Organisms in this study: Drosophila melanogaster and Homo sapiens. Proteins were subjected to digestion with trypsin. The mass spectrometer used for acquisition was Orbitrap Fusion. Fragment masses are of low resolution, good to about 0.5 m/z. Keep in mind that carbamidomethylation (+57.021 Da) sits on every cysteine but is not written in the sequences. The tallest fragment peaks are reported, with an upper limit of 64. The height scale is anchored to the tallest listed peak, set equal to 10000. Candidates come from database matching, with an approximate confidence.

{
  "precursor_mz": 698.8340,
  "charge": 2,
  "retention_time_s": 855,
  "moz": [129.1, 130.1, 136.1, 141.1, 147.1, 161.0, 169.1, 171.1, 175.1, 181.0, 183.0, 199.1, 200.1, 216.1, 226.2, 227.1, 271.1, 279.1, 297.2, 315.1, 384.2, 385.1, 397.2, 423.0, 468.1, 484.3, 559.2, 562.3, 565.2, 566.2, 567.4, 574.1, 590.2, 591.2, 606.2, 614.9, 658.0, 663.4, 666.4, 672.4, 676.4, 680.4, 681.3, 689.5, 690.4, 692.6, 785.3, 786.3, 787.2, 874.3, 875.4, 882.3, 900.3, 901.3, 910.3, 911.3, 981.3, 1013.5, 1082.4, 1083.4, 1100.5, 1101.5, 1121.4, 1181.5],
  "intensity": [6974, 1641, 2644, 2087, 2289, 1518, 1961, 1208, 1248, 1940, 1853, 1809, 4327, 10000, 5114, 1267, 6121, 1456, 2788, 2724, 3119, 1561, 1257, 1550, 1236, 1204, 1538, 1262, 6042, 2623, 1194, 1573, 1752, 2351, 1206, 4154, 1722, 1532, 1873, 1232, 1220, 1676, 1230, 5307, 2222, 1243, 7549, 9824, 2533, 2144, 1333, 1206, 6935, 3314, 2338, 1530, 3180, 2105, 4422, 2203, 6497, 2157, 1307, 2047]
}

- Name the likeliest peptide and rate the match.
  SQVTAETDPASYK
Est. probability: 0.99

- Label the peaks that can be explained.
  * 147.1 = y1
* 397.2 = y3
* 468.1 = y4
* 565.2 = y5
* 910.3 = y8
* 981.3 = y9
* 1082.4 = y10
* 1181.5 = y11
* 591.2 = y11^2
* 216.1 = b2
* 315.1 = b3
* 129.1 = y1-18
* 199.1 = b2-17
* 689.5 = prec-18^2
* 136.1 = Imm-Y
* 566.2 = y5 isotope
* 1083.4 = y10 isotope

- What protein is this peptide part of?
  AT29009p (CG9028, Q32KC5, Drosophila melanogaster), residues 519 to 531.

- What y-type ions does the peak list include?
  y1, y3, y4, y5, y8, y9, y10 and y11.

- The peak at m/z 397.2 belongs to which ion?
  For m/z 397.2, the assignment is y3: the last 3 residues (SYK), charge 1+.